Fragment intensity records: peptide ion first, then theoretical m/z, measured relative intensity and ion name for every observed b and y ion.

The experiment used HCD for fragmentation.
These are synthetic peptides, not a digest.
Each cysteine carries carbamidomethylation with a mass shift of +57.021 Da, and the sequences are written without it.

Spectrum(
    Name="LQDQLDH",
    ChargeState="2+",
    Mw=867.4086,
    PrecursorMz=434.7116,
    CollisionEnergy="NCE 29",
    peaks=[(156.077,77,"y1"),(242.150,35,"b2"),(271.104,48,"y2"),(357.177,10,"b3"),(384.188,28,"y3"),(512.246,5,"y4"),(627.273,100,"y5"),(755.332,25,"y6")]
)

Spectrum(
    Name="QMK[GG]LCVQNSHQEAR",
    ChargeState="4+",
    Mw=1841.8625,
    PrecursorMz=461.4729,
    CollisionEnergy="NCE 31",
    peaks=[(175.119,18,"y1"),(246.156,46,"y2"),(260.106,14,"b2"),(308.168,6,"b4(2+)"),(320.662,25,"y5(2+)"),(356.844,2,"y9(3+)"),(364.178,28,"y6(2+)"),(375.199,25,"y3"),(410.188,6,"y10(3+)"),(421.199,48,"y7(2+)"),(485.228,100,"y8(2+)"),(502.244,6,"b3"),(503.257,59,"y4"),(528.595,9,"y12(3+)"),(534.763,81,"y9(2+)"),(572.275,7,"y13(3+)"),(614.778,53,"y10(2+)"),(640.316,31,"y5"),(671.320,18,"y11(2+)"),(727.348,32,"y6"),(841.391,49,"y7"),(969.450,19,"y8"),(1068.518,2,"y9")]
)

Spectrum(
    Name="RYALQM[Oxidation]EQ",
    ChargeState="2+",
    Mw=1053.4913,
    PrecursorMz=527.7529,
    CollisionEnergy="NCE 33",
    peaks=[(147.076,46,"y1"),(252.650,2,"b4(2+)"),(276.119,6,"y2"),(316.679,13,"b5(2+)"),(320.172,6,"b2"),(390.197,19,"b6(2+)"),(391.209,25,"b3"),(423.154,12,"y3"),(504.293,63,"b4"),(551.213,2,"y4"),(632.352,100,"b5"),(779.387,33,"b6"),(908.429,34,"b7")]
)

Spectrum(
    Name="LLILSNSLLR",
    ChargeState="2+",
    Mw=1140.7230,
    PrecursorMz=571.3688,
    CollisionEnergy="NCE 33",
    peaks=[(175.119,7,"y1"),(227.175,100,"b2"),(288.203,3,"y2"),(340.259,22,"b3"),(401.287,2,"y3"),(401.743,2,"y7(2+)"),(453.344,1,"b4"),(458.285,2,"y8(2+)"),(488.319,5,"y4"),(602.362,13,"y5"),(689.394,86,"y6"),(802.478,93,"y7"),(915.562,82,"y8"),(1028.646,6,"y9")]
)

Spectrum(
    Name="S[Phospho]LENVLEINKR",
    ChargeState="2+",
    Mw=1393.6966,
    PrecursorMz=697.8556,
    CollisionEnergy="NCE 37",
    peaks=[(175.119,43,"y1"),(303.214,6,"y2"),(410.132,7,"b3"),(417.257,14,"y3"),(436.272,7,"y7(2+)"),(530.341,32,"y4"),(659.383,51,"y5"),(772.468,100,"y6"),(871.536,33,"y7"),(985.579,59,"y8"),(1114.621,19,"y9")]
)

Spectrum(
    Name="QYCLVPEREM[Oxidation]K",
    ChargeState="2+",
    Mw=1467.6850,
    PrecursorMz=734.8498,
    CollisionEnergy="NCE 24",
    peaks=[(147.113,3,"y1"),(292.129,11,"b2"),(294.148,5,"y2"),(452.160,8,"b3"),(452.731,3,"y7(2+)"),(565.244,14,"b4"),(579.292,4,"y4"),(589.289,12,"y9(2+)"),(661.797,4,"b10(2+)"),(664.312,19,"b5"),(670.820,8,"y10(2+)"),(708.334,3,"y5"),(805.387,100,"y6"),(904.456,18,"y7"),(1017.540,12,"y8"),(1177.570,20,"y9")]
)

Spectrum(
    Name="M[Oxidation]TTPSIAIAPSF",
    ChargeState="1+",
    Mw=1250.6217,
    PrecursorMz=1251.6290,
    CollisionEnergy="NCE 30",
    peaks=[(249.090,100,"b2"),(350.138,33,"b3"),(421.208,19,"y4"),(647.307,22,"b6"),(718.344,53,"b7"),(831.428,22,"b8"),(902.465,28,"b9")]
)

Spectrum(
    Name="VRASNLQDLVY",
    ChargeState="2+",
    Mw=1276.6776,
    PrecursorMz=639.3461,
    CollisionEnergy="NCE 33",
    peaks=[(182.081,13,"y1"),(256.177,2,"b2"),(281.150,8,"y2"),(321.190,5,"b6(2+)"),(385.219,6,"b7(2+)"),(414.246,1,"b4"),(442.733,18,"b8(2+)"),(499.275,2,"b9(2+)"),(528.289,12,"b5"),(641.373,18,"b6"),(769.432,9,"b7"),(884.458,100,"b8"),(997.543,44,"b9"),(1096.611,8,"b10")]
)

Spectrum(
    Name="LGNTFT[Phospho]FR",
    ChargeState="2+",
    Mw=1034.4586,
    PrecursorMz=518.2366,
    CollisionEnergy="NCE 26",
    peaks=[(171.113,48,"b2"),(175.119,22,"y1"),(285.156,27,"b3"),(322.187,50,"y2"),(376.162,7,"y5(2+)"),(386.203,17,"b4"),(433.184,16,"y6(2+)"),(503.201,15,"y3"),(650.270,36,"y4"),(751.317,41,"y5"),(865.360,36,"y6"),(922.382,100,"y7")]
)